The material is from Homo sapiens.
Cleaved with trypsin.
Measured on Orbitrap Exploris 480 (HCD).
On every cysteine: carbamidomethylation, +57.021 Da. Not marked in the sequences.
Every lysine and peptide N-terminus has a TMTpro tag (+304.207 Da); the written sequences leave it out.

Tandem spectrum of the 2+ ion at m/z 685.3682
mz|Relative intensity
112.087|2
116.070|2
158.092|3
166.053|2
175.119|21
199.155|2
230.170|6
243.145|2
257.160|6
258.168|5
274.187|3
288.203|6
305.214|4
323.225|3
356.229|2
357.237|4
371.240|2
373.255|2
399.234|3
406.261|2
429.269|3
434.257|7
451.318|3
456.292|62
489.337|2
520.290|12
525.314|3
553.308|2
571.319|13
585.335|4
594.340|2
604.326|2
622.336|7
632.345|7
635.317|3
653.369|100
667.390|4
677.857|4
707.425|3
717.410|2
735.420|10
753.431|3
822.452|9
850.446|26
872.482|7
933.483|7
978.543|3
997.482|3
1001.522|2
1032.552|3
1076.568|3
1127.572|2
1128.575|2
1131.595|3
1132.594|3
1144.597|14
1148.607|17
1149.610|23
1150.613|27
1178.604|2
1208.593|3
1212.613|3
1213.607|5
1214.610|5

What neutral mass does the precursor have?
1368.722 Da = 2 × (m/z − 1.00728).

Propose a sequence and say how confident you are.
ESTLN[+0.9840]M[+15.9949]VVR (0.99)

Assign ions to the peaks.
[(175.119, "y1"), (274.187, "y2"), (373.255, "y3"), (520.290, "y4"), (635.317, "y5"), (434.257, "b1"), (622.336, "b3"), (735.420, "b4"), (850.446, "b5"), (997.482, "b6"), (158.092, "y1-NH3"), (257.160, "y2-NH3"), (356.229, "y3-NH3"), (456.292, "y4-CH4SO"), (571.319, "y5-CH4SO"), (872.482, "y8-CH4SO"), (604.326, "b3-H2O"), (717.410, "b4-H2O"), (933.483, "b6-CH4SO"), (1032.552, "b7-CH4SO"), (406.261, "a1"), (594.340, "a3"), (707.425, "a4"), (822.452, "a5"), (653.369, "p-CH4SO++"), (112.087, "imm(R-NH3)"), (305.214, "tag ion")]

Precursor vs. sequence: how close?
By calculation the m/z is 685.3695, which means an error of -1.8 ppm.

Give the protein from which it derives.
Serine protease HTRA1 (HTRA1, Q92743), residues 455 to 463.

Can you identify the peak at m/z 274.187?
m/z: 274.187 | Ion: y2 | Description: the last 2 residues (VR), charge 1+